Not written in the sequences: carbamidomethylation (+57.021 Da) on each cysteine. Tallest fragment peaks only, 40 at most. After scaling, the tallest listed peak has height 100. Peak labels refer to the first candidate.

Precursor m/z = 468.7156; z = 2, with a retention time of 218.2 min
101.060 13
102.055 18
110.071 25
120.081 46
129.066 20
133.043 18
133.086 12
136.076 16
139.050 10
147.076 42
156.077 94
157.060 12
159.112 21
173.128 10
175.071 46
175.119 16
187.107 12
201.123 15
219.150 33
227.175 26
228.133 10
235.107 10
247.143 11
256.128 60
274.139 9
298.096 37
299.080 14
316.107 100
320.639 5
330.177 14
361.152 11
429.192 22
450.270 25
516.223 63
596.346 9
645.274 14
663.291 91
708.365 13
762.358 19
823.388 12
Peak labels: 156.077 is y1 +H, 316.107 is y2 +C, 429.192 is y3 +I, 516.223 is y4 +S, 663.291 is y5 +F, 762.358 is y6 +V, 175.071 is b2 +SS, 274.139 is b3 +V, 298.096 is y2-H2O, 157.060 is b2-H2O, 256.128 is b3-H2O, 147.076 is a2, 159.112 is internal-SV-CO, 173.128 is internal-SI-CO, 187.107 is internal-SV, 201.123 is internal-SI, 219.150 is internal-VF-CO, 235.107 is internal-FS, 247.143 is internal-VF, 361.152 is internal-SIC, 110.071 is immonium H, 120.081 is immonium F, 133.043 is immonium C(cam)
Candidate: SSVFSICH
Posterior probability: 99%
Alternative assignments: -
Modified residues: only the fixed ones | Elemental formula: C40H61N11O13S | Calculated monoisotopic mass: 935.4171 Da | Error: -0.5 ppm | Matched intensity: 77% | Species: Homo sapiens | Neutral mass: 935.417 Da | Residues whose order the peaks leave open: none

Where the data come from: Organism(s): Homo sapiens. Experimental condition: material: colorectal tissue, microdissected cells (FFPE); clinical group: normal mucosa. Fragmentation type: HCD.